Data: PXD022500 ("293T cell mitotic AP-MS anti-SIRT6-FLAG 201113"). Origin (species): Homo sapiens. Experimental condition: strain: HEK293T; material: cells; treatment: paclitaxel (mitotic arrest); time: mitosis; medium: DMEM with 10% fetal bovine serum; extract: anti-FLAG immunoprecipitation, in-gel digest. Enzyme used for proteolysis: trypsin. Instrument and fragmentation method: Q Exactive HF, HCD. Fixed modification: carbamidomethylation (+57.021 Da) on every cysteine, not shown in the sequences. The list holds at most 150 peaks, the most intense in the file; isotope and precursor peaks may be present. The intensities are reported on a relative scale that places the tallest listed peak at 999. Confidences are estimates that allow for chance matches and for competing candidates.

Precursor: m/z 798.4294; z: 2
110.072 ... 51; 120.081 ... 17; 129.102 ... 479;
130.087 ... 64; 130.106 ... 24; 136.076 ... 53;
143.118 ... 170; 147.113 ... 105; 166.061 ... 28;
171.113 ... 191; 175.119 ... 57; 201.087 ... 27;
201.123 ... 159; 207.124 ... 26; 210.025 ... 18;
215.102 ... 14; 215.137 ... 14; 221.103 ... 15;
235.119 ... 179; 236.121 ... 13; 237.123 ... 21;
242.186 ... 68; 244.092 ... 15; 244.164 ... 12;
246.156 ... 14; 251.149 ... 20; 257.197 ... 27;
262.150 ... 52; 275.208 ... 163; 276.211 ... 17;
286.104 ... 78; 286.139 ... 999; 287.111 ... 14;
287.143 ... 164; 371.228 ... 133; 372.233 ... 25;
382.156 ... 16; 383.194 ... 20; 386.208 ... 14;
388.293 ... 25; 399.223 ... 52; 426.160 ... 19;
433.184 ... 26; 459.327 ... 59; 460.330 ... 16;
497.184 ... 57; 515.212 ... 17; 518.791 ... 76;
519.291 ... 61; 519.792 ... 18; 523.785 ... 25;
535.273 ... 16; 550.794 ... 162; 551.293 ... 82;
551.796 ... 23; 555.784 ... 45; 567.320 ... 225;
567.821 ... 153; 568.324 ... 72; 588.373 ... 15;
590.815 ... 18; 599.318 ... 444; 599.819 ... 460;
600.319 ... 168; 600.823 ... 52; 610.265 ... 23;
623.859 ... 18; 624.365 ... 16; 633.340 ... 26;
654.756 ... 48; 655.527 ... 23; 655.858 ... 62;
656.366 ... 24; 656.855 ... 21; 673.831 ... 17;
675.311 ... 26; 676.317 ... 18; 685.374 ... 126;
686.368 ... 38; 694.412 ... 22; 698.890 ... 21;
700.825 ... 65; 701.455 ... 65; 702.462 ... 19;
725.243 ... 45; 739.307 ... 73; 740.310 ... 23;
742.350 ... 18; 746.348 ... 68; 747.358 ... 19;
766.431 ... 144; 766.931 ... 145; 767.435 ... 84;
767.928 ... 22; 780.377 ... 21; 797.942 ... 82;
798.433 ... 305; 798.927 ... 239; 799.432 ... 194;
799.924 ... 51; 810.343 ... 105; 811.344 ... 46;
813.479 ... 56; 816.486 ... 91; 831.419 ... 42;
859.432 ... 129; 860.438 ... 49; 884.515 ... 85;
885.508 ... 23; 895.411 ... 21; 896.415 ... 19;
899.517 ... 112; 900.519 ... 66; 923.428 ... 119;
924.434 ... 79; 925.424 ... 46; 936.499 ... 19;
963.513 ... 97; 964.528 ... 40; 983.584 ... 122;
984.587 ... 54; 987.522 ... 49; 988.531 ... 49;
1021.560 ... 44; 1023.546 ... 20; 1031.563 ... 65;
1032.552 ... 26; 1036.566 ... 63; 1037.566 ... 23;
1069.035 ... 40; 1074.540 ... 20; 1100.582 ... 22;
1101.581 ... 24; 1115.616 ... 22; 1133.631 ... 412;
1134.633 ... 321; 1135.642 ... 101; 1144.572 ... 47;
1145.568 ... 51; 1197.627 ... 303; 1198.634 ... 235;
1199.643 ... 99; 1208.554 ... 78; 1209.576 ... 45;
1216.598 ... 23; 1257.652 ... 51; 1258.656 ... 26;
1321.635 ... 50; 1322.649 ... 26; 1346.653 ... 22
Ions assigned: 110.072 [Imm-H]; 129.102 [y1-H2O]; 130.087 [y1-NH3]; 130.106 [y1-H2O isotope]; 143.118 [a2]; 147.113 [y1]; 171.113 [b2]; 257.197 [y2-H2O]; 275.208 [y2]; 276.211 [y2 isotope]; 286.139 [b3]; 287.143 [b3 isotope]; 371.228 [a4]; 372.233 [a4 isotope]; 382.156 [int. PHM(ox)]; 388.293 [y3]; 399.223 [b4]; 459.327 [y4]; 460.330 [y4 isotope]; 497.184 [int. PHM(ox)D]; 518.791 [y9-CH4SO++]; 519.291 [y9-CH4SO++ isotope]; 519.792 [y9-CH4SO++ 2nd isotope]; 550.794 [y9++]; 551.293 [y9++ isotope]; 551.796 [y9++ 2nd isotope]; 567.320 [y10-CH4SO++]; 567.821 [y10-CH4SO++ isotope]; 568.324 [y10-CH4SO++ 2nd isotope]; 588.373 [y5]; 590.815 [y10-NH3++]; 599.318 [y10++]; 599.819 [y10++ isotope]; 600.319 [y10++ 2nd isotope]; 600.823 [y10++ 3rd isotope]; 610.265 [int. PHM(ox)DI]; 623.859 [y11-CH4SO++]; 624.365 [y11-CH4SO++ isotope]; 633.340 [b6]; 655.858 [y11++]; 656.366 [y11++ isotope]; 701.455 [y6]; 702.462 [y6 isotope]; 739.307 [int. PHM(ox)DIE]; 740.310 [int. PHM(ox)DIE isotope]; 766.431 [precursor-CH4SO++]; 766.931 [precursor-CH4SO++ isotope]; 767.435 [precursor-CH4SO++ 2nd isotope]; 780.377 [b7]; 816.486 [y7]; 895.411 [b8]; 896.415 [b8 isotope]; 899.517 [y8-CH4SO]; 900.519 [y8-CH4SO isotope]; 963.513 [y8]; 1100.582 [y9]; 1101.581 [y9 isotope]; 1133.631 [y10-CH4SO]; 1134.633 [y10-CH4SO isotope]; 1135.642 [y10-CH4SO 2nd isotope]; 1197.627 [y10]; 1198.634 [y10 isotope]; 1199.643 [y10 2nd isotope]; 1208.554 [b11]; 1257.652 [b12-CH4SO]; 1258.656 [b12-CH4SO isotope]; 1321.635 [b12]; 1322.649 [b12 isotope]
Candidates:
#1 AVDIPHM(ox)DIEALKK (near certain, 99%)
Calculated mass: 1594.8389 Da | Intensity explained: 65% | Bonds covered: 12 of 13 | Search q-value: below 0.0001 | Protein: Large ribosomal subunit protein uL1 (RPL10A, P62906) | Organism: Homo sapiens | Order taken from the database: A1-V2